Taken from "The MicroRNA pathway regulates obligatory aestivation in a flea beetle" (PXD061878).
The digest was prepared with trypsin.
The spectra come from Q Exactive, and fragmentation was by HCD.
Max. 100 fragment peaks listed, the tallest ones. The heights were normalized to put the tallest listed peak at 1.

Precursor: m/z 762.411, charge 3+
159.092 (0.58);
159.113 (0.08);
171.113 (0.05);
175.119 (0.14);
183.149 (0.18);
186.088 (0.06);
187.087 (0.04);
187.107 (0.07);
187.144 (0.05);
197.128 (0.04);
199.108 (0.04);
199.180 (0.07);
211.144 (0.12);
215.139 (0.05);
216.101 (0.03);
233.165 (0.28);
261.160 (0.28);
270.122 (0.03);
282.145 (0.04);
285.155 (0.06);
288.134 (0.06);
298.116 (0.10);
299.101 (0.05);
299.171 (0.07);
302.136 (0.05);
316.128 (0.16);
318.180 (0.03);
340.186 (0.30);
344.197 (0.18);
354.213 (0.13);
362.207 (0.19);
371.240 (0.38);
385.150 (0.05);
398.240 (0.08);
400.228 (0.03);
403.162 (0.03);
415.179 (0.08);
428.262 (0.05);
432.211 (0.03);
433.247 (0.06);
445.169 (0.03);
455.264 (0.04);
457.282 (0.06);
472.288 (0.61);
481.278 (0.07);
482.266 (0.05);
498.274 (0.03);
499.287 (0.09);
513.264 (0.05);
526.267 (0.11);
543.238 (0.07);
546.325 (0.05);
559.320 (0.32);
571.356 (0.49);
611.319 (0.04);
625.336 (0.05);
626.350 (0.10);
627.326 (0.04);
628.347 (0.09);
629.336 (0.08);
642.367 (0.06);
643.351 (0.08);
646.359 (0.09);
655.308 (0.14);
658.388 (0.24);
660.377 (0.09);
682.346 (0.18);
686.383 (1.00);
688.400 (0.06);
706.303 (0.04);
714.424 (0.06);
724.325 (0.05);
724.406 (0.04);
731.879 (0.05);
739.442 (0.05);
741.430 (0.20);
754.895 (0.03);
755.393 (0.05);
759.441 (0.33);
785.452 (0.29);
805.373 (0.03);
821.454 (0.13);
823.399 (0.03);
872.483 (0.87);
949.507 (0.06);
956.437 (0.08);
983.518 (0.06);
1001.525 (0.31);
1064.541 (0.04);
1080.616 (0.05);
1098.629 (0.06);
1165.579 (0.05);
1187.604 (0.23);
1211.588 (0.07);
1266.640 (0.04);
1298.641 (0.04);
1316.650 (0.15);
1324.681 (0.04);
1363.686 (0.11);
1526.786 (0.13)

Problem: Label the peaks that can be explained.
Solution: 159.09 [W immonium]; 159.11 [internal SV-CO]; 171.11 [internal TP-CO]; 175.12 [y1]; 183.15 [internal PI-CO]; 186.09 [internal AN]; 187.11 [internal SV]; 187.14 [internal TI-CO]; 197.13 [internal VP]; 199.11 [internal TP]; 211.14 [internal PI]; 215.14 [internal TI]; 233.17 [a2]; 261.16 [b2]; 285.16 [internal ANV]; 288.13 [internal EW-CO]; 298.12 [internal EW-H2O]; 299.17 [internal IAN]; 302.14 [internal SVD]; 316.13 [internal EW]; 340.19 [internal PIE]; 344.20 [b3-H2O]; 354.21 [y3-NH3]; 362.21 [b3]; 371.24 [y3]; 385.15 [internal WES-H2O]; 398.24 [internal IANV]; 403.16 [internal WES]; 433.25 [internal FTIA]; 445.17 [internal EWE]; 455.26 [y4-NH3]; 457.28 [b4-H2O]; 472.29 [y4]; 526.27 [internal PIEW]; 546.33 [b5]; 571.36 [y5]; 642.37 [b6-H2O]; 643.35 [b6-NH3]; 655.31 [internal PIEWE]; 660.38 [b6]; 686.38 [y6]; 741.43 [b7-H2O]; 754.90 [y13-H2O 2+]; 755.39 [y13-H2O 2+ iso1]; 759.44 [b7]; 785.45 [y7]; 872.48 [y8]; 983.52 [y9-H2O]; 1001.53 [y9]; 1080.62 [b10-H2O]; 1098.63 [b10]; 1187.60 [y10]; 1298.64 [y11-H2O]; 1316.65 [y11]; 1526.79 [y13]

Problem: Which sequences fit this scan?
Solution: IFTIANVPIEWESVDVTPVR, probability 0.99

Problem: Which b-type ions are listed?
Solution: b2, b3, b5, b6, b7 and b10.